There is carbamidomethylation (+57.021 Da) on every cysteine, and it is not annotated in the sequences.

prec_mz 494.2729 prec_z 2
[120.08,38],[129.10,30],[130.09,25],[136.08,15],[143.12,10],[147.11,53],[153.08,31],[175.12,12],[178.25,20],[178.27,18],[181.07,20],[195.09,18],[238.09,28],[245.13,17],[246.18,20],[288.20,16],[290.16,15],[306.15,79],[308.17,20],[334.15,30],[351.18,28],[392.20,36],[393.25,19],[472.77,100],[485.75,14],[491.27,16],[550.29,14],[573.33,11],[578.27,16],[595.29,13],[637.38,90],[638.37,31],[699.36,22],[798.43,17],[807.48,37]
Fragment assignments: y1+ 147.11, y2+ 246.18, y3+ 393.25, y5+ 637.38, y7+ 807.48, b1+ 181.07, b2+ 238.09, b3+ 351.18, b5+ 595.29, y1-H2O+ 129.10, y1-NH3+ 130.09, a1+ 153.08, precursor-NH3++ 485.75, int(PF) 245.13, int(PFF) 392.20, immonium F 120.08
Peptide: (carb)-HGIPFFVK
Estimated confidence: fairly high
Mods: carbamylation on the N-terminus; Molecular formula: C49H70N12O10; Mass error: -2.6 ppm; Bonds covered: 6 of 7; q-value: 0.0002; Neutral mass: 986.531 Da; Order not shown by the fragments: P4-F5

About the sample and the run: The sample comes from Mus musculus. The peptides result from digestion with trypsin. Spectra were recorded on Orbitrap Fusion Lumos using HCD fragmentation.